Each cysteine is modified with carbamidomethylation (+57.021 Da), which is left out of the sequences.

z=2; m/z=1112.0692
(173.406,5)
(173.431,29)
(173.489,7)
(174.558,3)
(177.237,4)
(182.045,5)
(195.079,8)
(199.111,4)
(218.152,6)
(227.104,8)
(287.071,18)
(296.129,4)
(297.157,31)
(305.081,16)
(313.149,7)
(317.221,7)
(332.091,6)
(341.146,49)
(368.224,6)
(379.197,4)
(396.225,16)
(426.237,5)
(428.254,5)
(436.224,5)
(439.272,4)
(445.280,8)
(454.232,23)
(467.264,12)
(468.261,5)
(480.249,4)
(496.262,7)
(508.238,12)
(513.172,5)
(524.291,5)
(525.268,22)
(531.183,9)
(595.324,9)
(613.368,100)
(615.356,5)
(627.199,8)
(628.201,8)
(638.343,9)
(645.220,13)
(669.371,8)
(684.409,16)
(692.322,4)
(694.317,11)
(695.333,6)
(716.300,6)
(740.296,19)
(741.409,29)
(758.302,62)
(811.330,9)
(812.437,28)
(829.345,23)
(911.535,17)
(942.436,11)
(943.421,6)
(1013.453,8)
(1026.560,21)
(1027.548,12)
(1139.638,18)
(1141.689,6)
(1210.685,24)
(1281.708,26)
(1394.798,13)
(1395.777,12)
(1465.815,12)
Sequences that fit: {"[Acetyl]-DM[Oxidation]PENLALAALDVAGAPAQVAK": "fairly high, 85%", "something else": "very low, 15%"}
Chemical formula: C96H159N25O33S; Backbone bonds with an ion: 15 of 21; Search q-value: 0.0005; Protein match: L-erythro-3,5-diaminohexanoate dehydrogenase (kdd, Q8RHX3); Taxon: Fusobacterium nucleatum
Labelled peaks: 199.111 = internal PE-CO, 218.152 = y2, 227.104 = internal PE, 287.071 = b2-H2O, 297.157 = internal PAQ, 305.081 = b2, 317.221 = y3, 341.146 = internal PEN, 396.225 = internal PAQV, 428.254 = y4-NH3, 445.280 = y4, 454.232 = internal PENL, 467.264 = internal PAQVA, 513.172 = b4-H2O, 525.268 = internal PENLA, 531.183 = b4, 613.368 = y6, 627.199 = b5-H2O, 628.201 = b5-NH3, 645.220 = b5, 684.409 = y7, 740.296 = b6-H2O, 758.302 = b6, 811.330 = b7-H2O, 829.345 = b7, 911.535 = y10, 942.436 = b8, 1013.453 = b9, 1026.560 = y11, 1139.638 = y12, 1210.685 = y13, 1281.708 = y14, 1394.798 = y15, 1465.815 = y16

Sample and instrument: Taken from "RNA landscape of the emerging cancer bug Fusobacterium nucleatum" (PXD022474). The biological source of the sample is Fusobacterium nucleatum subsp. nucleatum ATCC 23726. Sample details: strain: ATCC 23726. The protein sample was treated with trypsin for digestion. Spectra were acquired by HCD fragmentation; the instrument was Orbitrap Fusion.